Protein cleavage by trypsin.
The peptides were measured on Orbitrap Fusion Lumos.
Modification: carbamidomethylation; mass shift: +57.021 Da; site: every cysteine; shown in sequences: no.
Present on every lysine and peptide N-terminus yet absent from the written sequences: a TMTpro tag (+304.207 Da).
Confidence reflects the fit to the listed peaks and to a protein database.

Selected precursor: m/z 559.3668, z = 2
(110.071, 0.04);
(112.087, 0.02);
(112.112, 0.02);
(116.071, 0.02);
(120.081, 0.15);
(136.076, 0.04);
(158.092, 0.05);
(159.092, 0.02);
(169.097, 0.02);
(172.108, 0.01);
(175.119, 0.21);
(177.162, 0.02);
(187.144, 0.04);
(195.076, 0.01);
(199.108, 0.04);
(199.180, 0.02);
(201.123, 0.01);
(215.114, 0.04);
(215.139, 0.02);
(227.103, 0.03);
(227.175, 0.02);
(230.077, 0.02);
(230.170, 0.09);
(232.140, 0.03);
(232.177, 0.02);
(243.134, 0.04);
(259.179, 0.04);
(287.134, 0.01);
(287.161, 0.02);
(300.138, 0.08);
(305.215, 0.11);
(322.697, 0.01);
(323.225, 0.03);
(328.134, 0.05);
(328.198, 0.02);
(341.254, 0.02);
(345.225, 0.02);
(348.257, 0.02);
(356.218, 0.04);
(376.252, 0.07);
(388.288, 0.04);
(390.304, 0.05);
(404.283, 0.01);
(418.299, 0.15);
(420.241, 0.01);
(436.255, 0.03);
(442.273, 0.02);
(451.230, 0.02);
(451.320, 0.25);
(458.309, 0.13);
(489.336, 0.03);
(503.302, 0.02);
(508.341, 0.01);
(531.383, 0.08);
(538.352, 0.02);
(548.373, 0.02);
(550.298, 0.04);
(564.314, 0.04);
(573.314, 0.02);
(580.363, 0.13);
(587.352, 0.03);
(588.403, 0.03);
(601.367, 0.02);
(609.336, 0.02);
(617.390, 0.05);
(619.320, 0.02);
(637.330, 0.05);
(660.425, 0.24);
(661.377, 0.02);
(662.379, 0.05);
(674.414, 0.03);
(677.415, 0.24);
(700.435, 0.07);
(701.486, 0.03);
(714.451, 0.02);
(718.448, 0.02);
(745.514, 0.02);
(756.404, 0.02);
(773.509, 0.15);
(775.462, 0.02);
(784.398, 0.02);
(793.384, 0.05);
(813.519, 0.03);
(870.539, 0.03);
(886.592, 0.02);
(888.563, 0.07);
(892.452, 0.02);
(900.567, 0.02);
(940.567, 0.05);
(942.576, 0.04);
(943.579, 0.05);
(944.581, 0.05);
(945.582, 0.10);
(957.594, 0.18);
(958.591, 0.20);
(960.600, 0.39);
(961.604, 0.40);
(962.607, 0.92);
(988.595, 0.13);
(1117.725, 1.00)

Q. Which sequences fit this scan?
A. LLELIGR
Posterior probability: 99%
Could also be: none

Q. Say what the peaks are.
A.
1117.73 → p
660.43 → b3
175.12 → y1
773.51 → b4
418.30 → b1
458.31 → y4
305.22 → cleaved tag
531.38 → b2
700.44 → y6
158.09 → y1-NH3
390.30 → a1
215.11 → y2-NH3
232.14 → y2
587.35 → y5
345.23 → y3
328.20 → y3-NH3
112.09 → immonium R-NH3
745.51 → a4
886.59 → b5

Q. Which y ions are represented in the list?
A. y1, y2, y3, y4, y5 and y6.

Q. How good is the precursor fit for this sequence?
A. Referenced to the computed m/z of 559.3668, the error is -0.1 ppm.

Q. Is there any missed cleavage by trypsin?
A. The peptide contains none.